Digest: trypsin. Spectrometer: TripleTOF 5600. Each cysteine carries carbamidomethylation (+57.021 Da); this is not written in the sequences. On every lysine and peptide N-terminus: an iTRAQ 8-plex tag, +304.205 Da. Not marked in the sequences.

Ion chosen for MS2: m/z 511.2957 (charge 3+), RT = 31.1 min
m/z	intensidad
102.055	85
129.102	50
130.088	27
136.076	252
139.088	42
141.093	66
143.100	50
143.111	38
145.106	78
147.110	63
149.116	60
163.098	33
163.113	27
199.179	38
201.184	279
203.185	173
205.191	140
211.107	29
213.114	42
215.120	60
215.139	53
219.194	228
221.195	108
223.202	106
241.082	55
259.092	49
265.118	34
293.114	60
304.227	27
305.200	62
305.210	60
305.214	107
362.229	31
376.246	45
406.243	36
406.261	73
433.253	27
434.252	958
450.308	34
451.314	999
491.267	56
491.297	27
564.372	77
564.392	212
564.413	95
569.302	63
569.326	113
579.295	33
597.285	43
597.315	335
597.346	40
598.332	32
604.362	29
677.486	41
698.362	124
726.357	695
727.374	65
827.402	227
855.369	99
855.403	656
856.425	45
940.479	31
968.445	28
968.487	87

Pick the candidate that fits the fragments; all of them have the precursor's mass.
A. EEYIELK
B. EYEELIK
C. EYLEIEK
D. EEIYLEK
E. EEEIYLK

Option B. b and y ions matched: 5 for A, 8 for B, 3 for C, 2 for D and 4 for E.

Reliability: 99%
Fragment ions: 451.314 = y1, 564.392 = y2, 677.486 = y3, 434.252 = b1, 597.315 = b2, 726.357 = b3, 855.403 = b4, 968.487 = b5, 579.295 = b2-H2O, 406.261 = a1, 569.326 = a2, 698.362 = a3, 827.402 = a4, 241.082 = int. EE-H2O, 259.092 = int. EE, 102.055 = Imm-E, 136.076 = Imm-Y, 305.210 = tag ion